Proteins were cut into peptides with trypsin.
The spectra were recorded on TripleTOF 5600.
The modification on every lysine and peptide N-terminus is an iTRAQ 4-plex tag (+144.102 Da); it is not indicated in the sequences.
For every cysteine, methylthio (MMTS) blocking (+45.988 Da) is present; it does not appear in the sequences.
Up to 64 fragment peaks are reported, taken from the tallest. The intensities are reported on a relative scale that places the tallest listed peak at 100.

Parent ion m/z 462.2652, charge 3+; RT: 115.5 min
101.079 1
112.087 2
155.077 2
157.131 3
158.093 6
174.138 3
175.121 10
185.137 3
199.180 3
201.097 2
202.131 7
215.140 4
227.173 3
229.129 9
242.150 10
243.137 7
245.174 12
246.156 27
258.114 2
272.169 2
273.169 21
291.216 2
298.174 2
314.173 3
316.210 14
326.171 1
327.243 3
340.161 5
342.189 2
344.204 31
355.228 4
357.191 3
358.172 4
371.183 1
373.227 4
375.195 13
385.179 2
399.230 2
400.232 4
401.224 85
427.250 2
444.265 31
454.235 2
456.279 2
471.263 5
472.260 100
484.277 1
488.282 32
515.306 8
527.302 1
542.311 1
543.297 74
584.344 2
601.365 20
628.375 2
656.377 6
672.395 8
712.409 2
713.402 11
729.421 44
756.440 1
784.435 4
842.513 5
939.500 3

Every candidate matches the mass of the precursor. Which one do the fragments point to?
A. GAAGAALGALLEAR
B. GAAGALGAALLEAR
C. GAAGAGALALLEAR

A (GAAGAALGALLEAR).

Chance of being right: 0.99
Annotation: 112.087 (Imm-R-NH3); 158.093 (y1-NH3); 174.138 (a1); 175.121 (y1); 199.180 (internal LL-CO); 202.131 (b1); 227.173 (internal LL); 229.129 (y2-NH3); 242.150 (internal ALG); 245.174 (a2); 246.156 (y2); 273.169 (b2); 316.210 (a3); 344.204 (b3); 357.191 (y3-H2O); 358.172 (y3-NH3); 373.227 (a4); 375.195 (y3); 401.224 (b4); 427.250 (internal ALLE); 444.265 (a5); 471.263 (y4-NH3); 472.260 (b5); 484.277 (y10-NH3++); 488.282 (y4); 515.306 (a6); 543.297 (b6); 584.344 (y5-NH3); 601.365 (y5); 656.377 (b7); 672.395 (y6); 712.409 (y7-NH3); 713.402 (b8); 729.421 (y7); 756.440 (a9); 784.435 (b9); 842.513 (y8)